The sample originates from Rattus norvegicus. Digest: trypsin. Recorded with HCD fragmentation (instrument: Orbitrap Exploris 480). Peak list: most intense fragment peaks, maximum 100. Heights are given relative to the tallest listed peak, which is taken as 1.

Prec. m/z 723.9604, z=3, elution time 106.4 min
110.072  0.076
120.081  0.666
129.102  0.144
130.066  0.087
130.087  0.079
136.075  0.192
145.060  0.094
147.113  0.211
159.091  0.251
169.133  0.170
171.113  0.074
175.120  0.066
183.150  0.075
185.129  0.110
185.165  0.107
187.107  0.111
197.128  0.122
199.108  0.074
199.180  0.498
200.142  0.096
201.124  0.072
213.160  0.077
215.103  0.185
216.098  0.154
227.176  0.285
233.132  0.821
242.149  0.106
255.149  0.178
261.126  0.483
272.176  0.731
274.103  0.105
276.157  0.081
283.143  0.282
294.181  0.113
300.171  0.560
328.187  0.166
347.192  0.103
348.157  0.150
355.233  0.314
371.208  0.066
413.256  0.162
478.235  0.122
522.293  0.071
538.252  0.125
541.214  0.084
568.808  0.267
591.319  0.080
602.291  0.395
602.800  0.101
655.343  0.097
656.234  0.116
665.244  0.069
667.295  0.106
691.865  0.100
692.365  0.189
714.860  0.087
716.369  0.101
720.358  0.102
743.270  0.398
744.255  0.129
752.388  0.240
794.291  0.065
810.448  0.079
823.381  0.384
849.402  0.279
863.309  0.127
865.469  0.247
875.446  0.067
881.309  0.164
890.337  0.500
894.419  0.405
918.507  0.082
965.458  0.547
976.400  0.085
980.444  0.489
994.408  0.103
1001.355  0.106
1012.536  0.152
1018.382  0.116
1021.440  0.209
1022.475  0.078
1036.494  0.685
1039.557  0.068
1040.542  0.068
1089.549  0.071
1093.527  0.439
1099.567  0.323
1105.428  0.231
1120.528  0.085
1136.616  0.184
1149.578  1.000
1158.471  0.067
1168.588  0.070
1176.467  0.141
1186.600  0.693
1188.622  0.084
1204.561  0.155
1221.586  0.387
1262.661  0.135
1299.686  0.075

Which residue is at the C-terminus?
K, lysine.

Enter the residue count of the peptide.
Length: 20 residues.

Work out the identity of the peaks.
147.113 is y1, 541.214 is y5, 656.234 is y6, 743.270 is y7, 890.337 is y8, 1018.382 is y9, 1105.428 is y10, 1176.467 is y11, 145.060 is b2, 274.103 is b3, 665.244 is b6, 794.291 is b7, 881.309 is b8, 994.408 is b9, 129.102 is y1-18, 130.087 is y1-17, 201.124 is y2-17, 1001.355 is y9-17, 1158.471 is y11-18, 863.309 is b8-18, 976.400 is b9-18, 120.081 is imm. F

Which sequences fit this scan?
SGEEDFESLASQFSDC(mmts)SSAK
Probability correct: 0.99
Further peaks fit a co-eluting peptide: LIQLMEEIMAEK (2+, m/z 724.38): 227.176 is b2, 276.157 is y2, 347.192 is y3, 355.233 is b3, 478.235 is y4, 591.319 is y5, 720.358 is y6, 849.402 is y7, 980.444 is y8, 1093.527 is y9, 1221.586 is y10